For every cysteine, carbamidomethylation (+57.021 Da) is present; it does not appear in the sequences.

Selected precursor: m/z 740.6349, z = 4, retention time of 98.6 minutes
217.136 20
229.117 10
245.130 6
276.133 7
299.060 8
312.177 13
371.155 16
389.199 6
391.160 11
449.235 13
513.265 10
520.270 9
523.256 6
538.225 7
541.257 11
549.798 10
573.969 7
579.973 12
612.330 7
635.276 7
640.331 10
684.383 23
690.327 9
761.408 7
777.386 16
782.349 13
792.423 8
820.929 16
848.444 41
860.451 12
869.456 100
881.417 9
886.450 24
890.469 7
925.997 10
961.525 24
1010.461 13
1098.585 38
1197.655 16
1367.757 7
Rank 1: IMDFGAFVEVLPGTDGLVHISQLAHHR 0.99
Mods: none; Molecular formula: C134H207N37O37S; Mass error: -2.3 ppm; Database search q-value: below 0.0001; Protein match: Polyribonucleotide nucleotidyltransferase (pnp, A0A0K2GJQ2); Residues: 630-656; Neutral mass: 2958.510 Da; Order taken from the database: I1-M2, D3-A6, T14-D15, G16-L17, Q22-L23, H26-R27
Matched peaks: 217.136 -> a2 | 229.117 -> int(VE) | 245.130 -> b2 | 276.133 -> int(FGA) | 312.177 -> y2 | 371.155 -> int(PGTD) | 391.160 -> int(DFGA) | 449.235 -> y3 | 520.270 -> y4 | 541.257 -> int(PGTDGL) | 549.798 -> y9++ | 579.973 -> y16+++ | 635.276 -> b6 | 684.383 -> y12++ | 761.408 -> y6 | 782.349 -> b7 | 792.423 -> y14++ | 820.929 -> y15++ | 848.444 -> y7 | 860.451 -> y16-H2O++ | 869.456 -> y16++ | 881.417 -> b8 | 925.997 -> y17++ | 961.525 -> y8 | 1010.461 -> b9 | 1098.585 -> y9 | 1197.655 -> y10 | 1367.757 -> y12

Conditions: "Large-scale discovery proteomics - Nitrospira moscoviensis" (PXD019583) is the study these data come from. Material from Nitrospira moscoviensis was analysed. The sample: run type: fraction series; strain: M-1; genome: NZ_CP011801.1; material: cells; medium: NOB mineral salts medium with nitrite; setting: membrane bioreactor, steady state; extract: soluble protein fraction, high pH reversed-phase fractionated; fraction: high pH fraction 8. Protease used: trypsin. Spectra from Q Exactive.